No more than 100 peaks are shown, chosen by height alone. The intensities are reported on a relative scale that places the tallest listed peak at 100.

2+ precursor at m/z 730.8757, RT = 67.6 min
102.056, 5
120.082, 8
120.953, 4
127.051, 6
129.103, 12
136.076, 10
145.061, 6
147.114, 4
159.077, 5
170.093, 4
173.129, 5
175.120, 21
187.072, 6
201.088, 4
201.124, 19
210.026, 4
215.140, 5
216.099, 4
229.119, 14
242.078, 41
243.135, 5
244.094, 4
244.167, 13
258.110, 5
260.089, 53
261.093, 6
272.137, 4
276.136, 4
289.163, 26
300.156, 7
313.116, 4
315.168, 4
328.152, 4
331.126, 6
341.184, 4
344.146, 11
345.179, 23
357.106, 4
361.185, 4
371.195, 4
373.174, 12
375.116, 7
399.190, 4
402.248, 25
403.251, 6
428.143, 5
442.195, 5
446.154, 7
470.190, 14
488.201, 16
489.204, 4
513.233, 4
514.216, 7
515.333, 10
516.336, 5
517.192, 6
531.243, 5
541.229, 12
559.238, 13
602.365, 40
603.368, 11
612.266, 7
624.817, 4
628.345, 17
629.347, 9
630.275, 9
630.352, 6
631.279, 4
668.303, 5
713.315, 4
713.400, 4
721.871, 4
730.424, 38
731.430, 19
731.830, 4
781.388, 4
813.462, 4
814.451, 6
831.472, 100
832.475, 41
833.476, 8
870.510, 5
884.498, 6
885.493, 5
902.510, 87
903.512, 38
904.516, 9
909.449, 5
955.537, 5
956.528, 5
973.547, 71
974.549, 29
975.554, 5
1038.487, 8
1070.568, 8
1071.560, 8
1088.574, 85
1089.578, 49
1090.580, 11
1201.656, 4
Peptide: GSDLDAATQSLLNR [0.99]
Mass error: +7.0 ppm
Share of listed intensity explained: 78%
Cleavages seen: 11 of 13
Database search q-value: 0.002
Measured neutral mass: 1459.737 Da
Explained peaks: 831.472: y7, 902.510: y8, 1088.574: y10, 973.547: y9, 260.089: b3, 1089.578: y10 13C, 242.078: b3-H2O, 832.475: y7 13C, 602.365: y5, 903.512: y8 13C, 974.549: y9 13C, 289.163: y2, 402.248: y3, 345.179: a4, 175.120: y1, 201.124: internal SL, 488.201: b5, 229.119: internal DL, 470.190: b5-H2O, 559.238: b6, 541.229: b6-H2O, 373.174: b4, 603.368: y5 13C, 1090.580: y10 13C2, 344.146: internal DLD, 515.333: y4, 630.275: b7, 904.516: y8 13C2, 833.476: y7 13C2, 1070.568: y10-H2O, 612.266: b7-H2O, 300.156: internal LDA, 261.093: b3 13C, 127.051: b2-H2O, 187.072: internal DA, 145.061: b2, 403.251: y3 13C, 884.498: y8-H2O, 814.451: y7-NH3, 975.554: y9 13C2, 956.528: y9-NH3, 955.537: y9-H2O, 173.129: internal SL-CO, 516.336: y4 13C, 258.110: internal DAA, 531.243: a6, 159.077: internal DA-CO, 713.400: y6-NH3, 371.195: internal LDAA, 216.099: internal QS, 713.315: b8-H2O, 721.871: p-H2O^2+, 489.204: b5 13C, 272.137: y2-NH3, 631.279: b7 13C, 1201.656: y11, 813.462: y7-H2O

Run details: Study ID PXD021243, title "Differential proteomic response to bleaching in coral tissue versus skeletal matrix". Sample conditions: organism: Montipora capitata; material: skeletal matrix; treatment: non-bleached. Proteolysis was carried out with trypsin. Recorded with HCD fragmentation (instrument: Q Exactive).